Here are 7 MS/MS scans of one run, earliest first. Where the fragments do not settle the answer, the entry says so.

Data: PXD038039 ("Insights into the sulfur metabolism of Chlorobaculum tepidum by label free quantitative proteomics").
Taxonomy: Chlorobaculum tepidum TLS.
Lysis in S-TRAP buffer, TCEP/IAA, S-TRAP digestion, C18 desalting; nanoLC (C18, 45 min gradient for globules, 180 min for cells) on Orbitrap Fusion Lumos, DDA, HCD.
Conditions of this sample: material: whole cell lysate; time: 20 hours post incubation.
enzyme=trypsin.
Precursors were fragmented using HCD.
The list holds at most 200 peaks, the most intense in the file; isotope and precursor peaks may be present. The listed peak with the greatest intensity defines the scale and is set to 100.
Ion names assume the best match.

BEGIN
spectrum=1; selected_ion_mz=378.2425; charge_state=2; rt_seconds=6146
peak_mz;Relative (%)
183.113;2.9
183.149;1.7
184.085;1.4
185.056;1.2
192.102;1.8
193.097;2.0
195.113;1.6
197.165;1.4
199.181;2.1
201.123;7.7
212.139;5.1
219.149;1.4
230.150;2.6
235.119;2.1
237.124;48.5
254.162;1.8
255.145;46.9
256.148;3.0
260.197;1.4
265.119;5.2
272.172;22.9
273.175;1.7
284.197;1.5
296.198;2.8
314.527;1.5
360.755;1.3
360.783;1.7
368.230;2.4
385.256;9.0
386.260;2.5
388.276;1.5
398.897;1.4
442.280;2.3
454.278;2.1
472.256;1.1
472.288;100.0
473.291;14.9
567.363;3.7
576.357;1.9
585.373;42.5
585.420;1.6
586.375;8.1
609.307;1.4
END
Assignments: 230.15 = y2+ +T(-h2o)K, 472.29 = y4+ +NK, 585.37 = y5+ +I, 284.20 = b3+ +GLI, 212.14 = y2-H2O+, 454.28 = y4-H2O+, 567.36 = y5-H2O+, 473.29 = y4+ iso1, 586.38 = y5+ iso1
Best hit: GLINKT(-h2o)K
Posterior probability: 0.65

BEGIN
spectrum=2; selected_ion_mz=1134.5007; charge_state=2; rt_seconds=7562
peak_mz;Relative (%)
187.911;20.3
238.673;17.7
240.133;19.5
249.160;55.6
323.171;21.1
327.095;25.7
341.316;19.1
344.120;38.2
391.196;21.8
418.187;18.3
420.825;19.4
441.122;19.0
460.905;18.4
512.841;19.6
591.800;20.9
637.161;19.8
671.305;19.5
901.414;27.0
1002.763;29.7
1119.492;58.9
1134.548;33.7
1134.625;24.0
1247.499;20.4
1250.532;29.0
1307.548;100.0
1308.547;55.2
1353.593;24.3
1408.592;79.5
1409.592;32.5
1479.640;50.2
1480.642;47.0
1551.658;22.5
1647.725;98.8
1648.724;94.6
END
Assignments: 901.41 = y8+, 1119.49 = y10+ +SM, 1250.53 = y11+ +M, 1307.55 = y12+ +G, 1408.59 = y13+ +T, 1479.64 = y14+ +A, 1647.73 = y16+ +PA, 391.20 = b3+ +YLN, 249.16 = a2+, 240.13 = int. PAA, 344.12 = int. NGGD, 1308.55 = y12+ iso1, 1409.59 = y13+ iso1, 1480.64 = y14+ iso1, 1648.72 = y16+ iso1
Best hit: YLNGGDPAATGMSMFNSSYGAR selected as M+1
Posterior probability: 0.90
Calculated monoisotopic mass: 2265.9783 Da
Source protein: Glutamate synthase, small subunit, putative (CT0282, Q8KFP0)

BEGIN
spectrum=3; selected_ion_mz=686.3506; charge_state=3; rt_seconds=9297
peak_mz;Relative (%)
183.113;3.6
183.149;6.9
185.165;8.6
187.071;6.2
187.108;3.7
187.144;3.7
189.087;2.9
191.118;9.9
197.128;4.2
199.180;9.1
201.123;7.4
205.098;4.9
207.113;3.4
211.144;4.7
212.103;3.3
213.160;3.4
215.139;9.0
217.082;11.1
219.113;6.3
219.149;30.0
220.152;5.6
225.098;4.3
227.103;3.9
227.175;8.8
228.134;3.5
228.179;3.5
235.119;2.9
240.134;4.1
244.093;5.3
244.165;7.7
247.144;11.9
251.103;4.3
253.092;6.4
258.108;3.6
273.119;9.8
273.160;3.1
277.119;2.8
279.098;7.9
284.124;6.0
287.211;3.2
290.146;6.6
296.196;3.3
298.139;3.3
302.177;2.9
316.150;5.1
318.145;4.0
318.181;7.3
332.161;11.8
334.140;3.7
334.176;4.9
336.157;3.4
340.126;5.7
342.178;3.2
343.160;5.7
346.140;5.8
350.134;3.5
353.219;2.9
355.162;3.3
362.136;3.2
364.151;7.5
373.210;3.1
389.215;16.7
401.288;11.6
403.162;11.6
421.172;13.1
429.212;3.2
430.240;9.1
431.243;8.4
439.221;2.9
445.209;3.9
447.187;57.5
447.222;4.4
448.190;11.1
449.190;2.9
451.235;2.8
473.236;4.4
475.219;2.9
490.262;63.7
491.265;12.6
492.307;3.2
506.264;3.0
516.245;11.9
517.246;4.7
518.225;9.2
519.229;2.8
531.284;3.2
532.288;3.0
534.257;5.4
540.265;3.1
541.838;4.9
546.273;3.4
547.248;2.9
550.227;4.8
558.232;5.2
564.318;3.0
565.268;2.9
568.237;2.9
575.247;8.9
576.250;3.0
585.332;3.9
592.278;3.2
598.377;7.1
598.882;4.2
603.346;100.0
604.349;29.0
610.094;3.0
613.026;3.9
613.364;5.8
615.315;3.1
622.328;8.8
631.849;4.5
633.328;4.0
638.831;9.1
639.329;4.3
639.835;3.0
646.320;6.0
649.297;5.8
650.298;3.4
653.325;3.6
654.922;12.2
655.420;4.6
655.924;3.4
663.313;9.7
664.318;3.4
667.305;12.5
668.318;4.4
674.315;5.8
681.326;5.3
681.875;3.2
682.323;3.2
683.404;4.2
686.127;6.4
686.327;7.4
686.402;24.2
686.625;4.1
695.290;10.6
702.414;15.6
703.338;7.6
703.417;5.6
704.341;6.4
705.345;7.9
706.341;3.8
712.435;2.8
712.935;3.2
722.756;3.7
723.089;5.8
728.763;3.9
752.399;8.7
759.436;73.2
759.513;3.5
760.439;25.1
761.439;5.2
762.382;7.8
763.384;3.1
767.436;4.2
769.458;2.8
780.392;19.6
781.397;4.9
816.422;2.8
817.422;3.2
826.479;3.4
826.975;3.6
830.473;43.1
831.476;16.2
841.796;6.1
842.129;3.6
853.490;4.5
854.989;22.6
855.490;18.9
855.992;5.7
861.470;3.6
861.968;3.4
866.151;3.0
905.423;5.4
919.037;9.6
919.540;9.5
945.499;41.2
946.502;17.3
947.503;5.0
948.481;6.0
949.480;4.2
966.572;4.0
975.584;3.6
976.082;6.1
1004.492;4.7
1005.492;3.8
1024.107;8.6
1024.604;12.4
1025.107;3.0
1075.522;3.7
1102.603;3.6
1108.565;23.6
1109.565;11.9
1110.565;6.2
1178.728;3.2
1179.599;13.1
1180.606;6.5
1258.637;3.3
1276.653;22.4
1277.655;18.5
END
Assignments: 290.15 = y2+ +DR, 389.22 = y3+ +V, 490.26 = y4+ +T, 603.35 = y5+ +I, 302.18 = y5++, 702.41 = y6+ +V, 759.44 = y7+ +G, 830.47 = y8+ +A, 945.50 = y9+ +D, 1108.57 = y10+ +Y, 1179.60 = y11+ +A, 1276.65 = y12+ +P, 638.83 = y12++, 247.14 = b2+ +FV, 334.18 = b3+ +S, 667.31 = b6+ +EFG, 780.39 = b7+ +I, 948.48 = b9+ +PA, 273.12 = y2-NH3+, 473.24 = y4-NH3+, 585.33 = y5-H2O+, 546.27 = y10-NH3++, 1258.64 = y12-H2O+, 445.21 = b4-H2O+, 592.28 = b5-H2O+, 649.30 = b6-H2O+, 762.38 = b7-H2O+, 219.15 = a2+, 752.40 = a7+, 183.11 = int. TV-H2O, 183.15 = int. IP-CO, 185.17 = int. VI-CO, 187.07 = int. DA, 187.11 = int. VS, 187.14 = int. IT-CO, 189.09 = int. SE-CO, 197.13 = int. IT-H2O, 201.12 = int. TV, 205.10 = int. FG, 211.14 = int. IP, 213.16 = int. VI, 215.14 = int. IT, 217.08 = int. SE, 228.13 = int. AGV, 244.09 = int. DAG, 251.10 = int. YD-CO, 277.12 = int. EF, 279.10 = int. YD, 298.14 = int. VSE-H2O, 316.15 = int. VSE, 318.18 = int. FGI, 332.16 = int. PAY, 334.14 = int. EFG, 343.16 = int. DAGV, 346.14 = int. SEF-H2O, 350.13 = int. AYD, 364.15 = int. SEF, 421.17 = int. SEFG, 447.19 = int. PAYD, 447.22 = int. EFGI, 518.23 = int. PAYDA, 575.25 = int. PAYDAG, 220.15 = a2+ iso1, 448.19 = int. PAYD iso1, 449.19 = int. PAYD iso2, 491.27 = y4+ iso1, 519.23 = int. PAYDA iso1, 576.25 = int. PAYDAG iso1, 604.35 = y5+ iso1, 639.33 = y12++ iso1, 639.84 = y12++ iso2, 650.30 = b6-H2O+ iso1, 703.42 = y6+ iso1, 760.44 = y7+ iso1, 761.44 = y7+ iso2, 763.38 = b7-H2O+ iso1, 781.40 = b7+ iso1, 831.48 = y8+ iso1, 946.50 = y9+ iso1, 947.50 = y9+ iso2, 949.48 = b9+ iso1, 1109.57 = y10+ iso1, 1110.57 = y10+ iso2, 1180.61 = y11+ iso1, 1277.66 = y12+ iso1
Best hit: FVSEFGIPAYDAGVITVDR selected as M+1
Posterior probability: 0.99
Calculated monoisotopic mass: 2055.0313 Da
Source protein: Aspartyl/glutamyl-tRNA(Asn/Gln) amidotransferase subunit B (gatB, Q8KAE8)

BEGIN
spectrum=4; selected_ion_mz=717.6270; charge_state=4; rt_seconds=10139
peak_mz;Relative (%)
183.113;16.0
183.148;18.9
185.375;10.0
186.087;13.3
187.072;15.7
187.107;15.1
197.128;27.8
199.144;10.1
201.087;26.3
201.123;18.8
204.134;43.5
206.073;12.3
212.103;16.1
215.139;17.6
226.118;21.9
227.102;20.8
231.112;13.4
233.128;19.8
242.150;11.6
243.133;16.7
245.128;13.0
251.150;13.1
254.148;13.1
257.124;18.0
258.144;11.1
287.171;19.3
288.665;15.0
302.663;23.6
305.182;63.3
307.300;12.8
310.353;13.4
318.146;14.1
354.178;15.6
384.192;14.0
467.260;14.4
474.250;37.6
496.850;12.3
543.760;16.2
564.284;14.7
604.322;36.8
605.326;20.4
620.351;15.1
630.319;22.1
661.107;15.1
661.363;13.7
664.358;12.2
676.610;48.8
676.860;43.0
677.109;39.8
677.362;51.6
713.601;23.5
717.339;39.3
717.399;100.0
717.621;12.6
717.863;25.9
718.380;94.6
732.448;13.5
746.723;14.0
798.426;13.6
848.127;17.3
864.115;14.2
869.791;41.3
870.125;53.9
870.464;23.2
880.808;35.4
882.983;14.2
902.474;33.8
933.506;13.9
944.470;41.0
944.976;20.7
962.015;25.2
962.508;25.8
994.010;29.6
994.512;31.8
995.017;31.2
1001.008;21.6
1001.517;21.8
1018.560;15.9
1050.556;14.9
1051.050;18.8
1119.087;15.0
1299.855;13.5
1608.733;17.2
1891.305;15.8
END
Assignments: 204.13 = y2+ +GK, 305.18 = y3+ +T, 604.32 = y6+ +AEV, 302.66 = y6++, 664.36 = y13++, 994.01 = y19++, 1050.56 = y20++ +I, 1119.09 = y21++ +H, 676.61 = y26++++, 318.15 = b3+ +YPG, 630.32 = b6+ +AQI, 384.19 = b7++ +H, 187.11 = y2-NH3+, 287.17 = y3-H2O+, 258.14 = y5-H2O++, 882.98 = y17-H2O++, 962.02 = y19-CH4SO++, 1018.56 = y20-CH4SO++, 233.13 = a2+, 226.12 = int. PGA, 254.15 = int. PGV, 257.12 = int. GAQ, 354.18 = int. PGAQ, 467.26 = int. PGAQI, 605.33 = y6+ iso1, 676.86 = y26++++ iso1, 677.11 = y26++++ iso2, 677.36 = y26++++ iso3, 962.51 = y19-CH4SO++ iso1, 994.51 = y19++ iso1, 995.02 = y19++ iso2, 1051.05 = y20++ iso1
Best hit: YPGAQIHIGM(ox)IEGRPGVEEIVAEVTGK selected as M+1
Posterior probability: 0.85
Calculated monoisotopic mass: 2865.4695 Da
Source protein: Cobalt chelatase CbiK, putative (CT0389, Q8KFD8)

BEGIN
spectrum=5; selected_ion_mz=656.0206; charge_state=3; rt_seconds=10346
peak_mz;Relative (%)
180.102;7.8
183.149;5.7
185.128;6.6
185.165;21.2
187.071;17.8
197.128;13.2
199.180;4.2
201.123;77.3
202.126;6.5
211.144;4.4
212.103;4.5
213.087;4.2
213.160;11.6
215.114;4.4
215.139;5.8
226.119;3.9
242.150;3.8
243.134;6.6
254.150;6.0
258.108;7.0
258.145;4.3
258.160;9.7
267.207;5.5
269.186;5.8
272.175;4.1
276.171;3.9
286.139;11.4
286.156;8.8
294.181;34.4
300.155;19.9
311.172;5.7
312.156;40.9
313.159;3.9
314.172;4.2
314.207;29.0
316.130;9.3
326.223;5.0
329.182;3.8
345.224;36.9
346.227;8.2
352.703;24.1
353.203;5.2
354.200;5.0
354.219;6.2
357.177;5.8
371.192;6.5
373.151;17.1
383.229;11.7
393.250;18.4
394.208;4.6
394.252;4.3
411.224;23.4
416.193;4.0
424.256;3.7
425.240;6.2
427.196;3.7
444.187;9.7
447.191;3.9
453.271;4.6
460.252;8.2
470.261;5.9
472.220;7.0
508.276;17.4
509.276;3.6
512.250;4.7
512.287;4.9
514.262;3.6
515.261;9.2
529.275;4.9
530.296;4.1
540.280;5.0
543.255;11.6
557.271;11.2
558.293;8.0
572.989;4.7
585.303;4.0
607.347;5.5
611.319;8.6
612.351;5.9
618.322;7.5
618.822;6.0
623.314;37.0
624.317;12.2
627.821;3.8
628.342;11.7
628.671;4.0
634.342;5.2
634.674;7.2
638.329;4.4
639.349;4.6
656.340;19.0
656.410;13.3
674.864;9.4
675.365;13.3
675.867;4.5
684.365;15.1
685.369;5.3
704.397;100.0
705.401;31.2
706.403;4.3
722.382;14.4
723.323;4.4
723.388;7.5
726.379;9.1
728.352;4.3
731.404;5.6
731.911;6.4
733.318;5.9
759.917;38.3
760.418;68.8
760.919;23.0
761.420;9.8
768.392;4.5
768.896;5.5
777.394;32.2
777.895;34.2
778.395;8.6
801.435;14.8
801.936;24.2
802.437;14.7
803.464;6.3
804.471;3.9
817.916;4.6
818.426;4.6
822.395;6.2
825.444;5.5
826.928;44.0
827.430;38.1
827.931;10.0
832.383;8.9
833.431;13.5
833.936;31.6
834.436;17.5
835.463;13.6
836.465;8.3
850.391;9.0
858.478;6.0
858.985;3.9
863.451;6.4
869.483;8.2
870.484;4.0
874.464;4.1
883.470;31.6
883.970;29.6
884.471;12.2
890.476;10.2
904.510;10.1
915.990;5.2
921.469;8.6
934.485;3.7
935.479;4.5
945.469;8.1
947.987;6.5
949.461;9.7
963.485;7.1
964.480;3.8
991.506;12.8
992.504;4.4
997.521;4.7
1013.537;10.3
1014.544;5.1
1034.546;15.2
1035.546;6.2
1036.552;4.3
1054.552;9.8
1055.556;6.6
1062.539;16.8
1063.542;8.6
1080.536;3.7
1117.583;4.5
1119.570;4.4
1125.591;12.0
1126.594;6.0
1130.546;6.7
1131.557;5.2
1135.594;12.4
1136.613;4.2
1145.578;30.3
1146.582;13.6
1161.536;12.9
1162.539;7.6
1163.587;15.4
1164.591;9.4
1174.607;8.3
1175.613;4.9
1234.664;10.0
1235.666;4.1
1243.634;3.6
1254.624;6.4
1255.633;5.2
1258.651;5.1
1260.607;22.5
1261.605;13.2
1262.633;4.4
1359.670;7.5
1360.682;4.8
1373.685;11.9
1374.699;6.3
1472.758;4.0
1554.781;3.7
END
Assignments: 294.18 = y2+ +FK, 393.25 = y3+ +V, 197.13 = y3++, 508.28 = y4+ +D, 607.35 = y5+ +V, 704.40 = y6+ +P, 352.70 = y6++, 803.46 = y7+ +V, 904.51 = y8+ +T, 1254.62 = y12+, 627.82 = y12++, 684.37 = y13++ +L, 777.39 = y15++ +GE, 826.93 = y16++ +V, 883.47 = y17++ +I, 201.12 = b2+ +SL, 314.21 = b3+ +I, 863.45 = b8+, 934.49 = b9+ +A, 991.51 = b10+ +G, 1062.54 = b11+ +A, 1163.59 = b12+ +T, 276.17 = y2-H2O+, 768.39 = y15-H2O++, 817.92 = y16-H2O++, 874.46 = y17-H2O++, 1145.58 = b12-H2O+, 1034.55 = a11+, 1135.59 = a12+, 286.14 = int. VGE, 300.16 = int. GEL, 312.16 = int. PVD, 314.17 = int. VDV, 329.18 = int. GATV, 411.22 = int. VPVD, 558.29 = int. PVDVF, 202.13 = b2+ iso1, 313.16 = int. PVD iso1, 353.20 = y6++ iso1, 394.25 = y3+ iso1, 509.28 = y4+ iso1, 705.40 = y6+ iso1, 706.40 = y6+ iso2, 768.90 = y15-H2O++ iso1, 777.90 = y15++ iso1, 778.40 = y15++ iso2, 804.47 = y7+ iso1, 827.43 = y16++ iso1, 827.93 = y16++ iso2, 883.97 = y17++ iso1, 884.47 = y17++ iso2, 992.50 = b10+ iso1, 1035.55 = a11+ iso1, 1036.55 = a11+ iso2, 1063.54 = b11+ iso1, 1146.58 = b12-H2O+ iso1, 1164.59 = b12+ iso1, 1255.63 = y12+ iso1
Best hit: SLIVGELEAGATVPVDVFK with a sodium ion in place of a proton (+21.982 Da); the site is not settled
Posterior probability: 0.90
Source protein: Large ribosomal subunit protein uL3 (rplC, Q8KAH2)

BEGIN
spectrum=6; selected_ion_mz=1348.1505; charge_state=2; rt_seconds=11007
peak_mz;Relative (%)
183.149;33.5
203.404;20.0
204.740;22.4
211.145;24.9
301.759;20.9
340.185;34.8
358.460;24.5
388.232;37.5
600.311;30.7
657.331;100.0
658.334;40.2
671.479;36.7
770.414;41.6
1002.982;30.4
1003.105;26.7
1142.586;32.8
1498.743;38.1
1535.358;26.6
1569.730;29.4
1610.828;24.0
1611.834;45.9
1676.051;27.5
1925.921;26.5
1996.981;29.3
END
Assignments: 388.23 = y3+ +NVR, 600.31 = y5+ +PD, 657.33 = y6+ +G, 770.41 = y7+ +L, 1498.74 = y13+, 1611.83 = y14+ +L, 1925.92 = b17+, 183.15 = int. PI-CO, 211.15 = int. PI, 340.19 = int. PIE, 658.33 = y6+ iso1
Best hit: NTPIEADDEVLDQ(deam)LEEILGPDNVR
Posterior probability: 0.50

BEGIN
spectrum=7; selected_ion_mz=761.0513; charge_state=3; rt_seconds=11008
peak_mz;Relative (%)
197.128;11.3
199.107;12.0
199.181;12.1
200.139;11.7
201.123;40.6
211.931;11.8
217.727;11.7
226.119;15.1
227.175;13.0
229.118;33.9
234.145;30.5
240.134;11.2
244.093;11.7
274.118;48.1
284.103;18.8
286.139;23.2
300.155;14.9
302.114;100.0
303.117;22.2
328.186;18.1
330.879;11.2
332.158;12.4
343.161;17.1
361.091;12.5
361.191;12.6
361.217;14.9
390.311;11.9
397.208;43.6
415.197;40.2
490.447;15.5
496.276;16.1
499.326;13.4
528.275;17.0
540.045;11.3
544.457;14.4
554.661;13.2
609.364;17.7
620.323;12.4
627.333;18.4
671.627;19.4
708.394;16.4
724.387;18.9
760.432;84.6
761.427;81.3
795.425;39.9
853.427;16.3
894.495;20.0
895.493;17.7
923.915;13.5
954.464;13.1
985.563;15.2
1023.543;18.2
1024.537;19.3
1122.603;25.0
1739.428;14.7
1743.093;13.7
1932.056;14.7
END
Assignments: 234.15 = y2+ +SK, 397.21 = y3+ +Y, 199.11 = y3++, 496.28 = y4+ +V, 609.36 = y5+ +L, 724.39 = y6+ +D, 795.43 = y7+ +A, 894.50 = y8+ +V, 1023.54 = y9+ +E, 1122.60 = y10+ +V, 302.11 = b2+ +DW, 415.20 = b3+ +I, 284.10 = b2-H2O+, 274.12 = a2+, 199.18 = int. II-CO, 201.12 = int. VE-CO, 227.18 = int. II, 229.12 = int. VE, 286.14 = int. ADV, 300.16 = int. EVA, 328.19 = int. VVE, 303.12 = b2+ iso1, 895.49 = y8+ iso1
Best hit: DWIIETDADVVEVADLVYSK selected as M+1
Posterior probability: 0.99
Calculated monoisotopic mass: 2279.1209 Da
Source protein: ATP phosphoribosyltransferase (hisG, Q8KB10)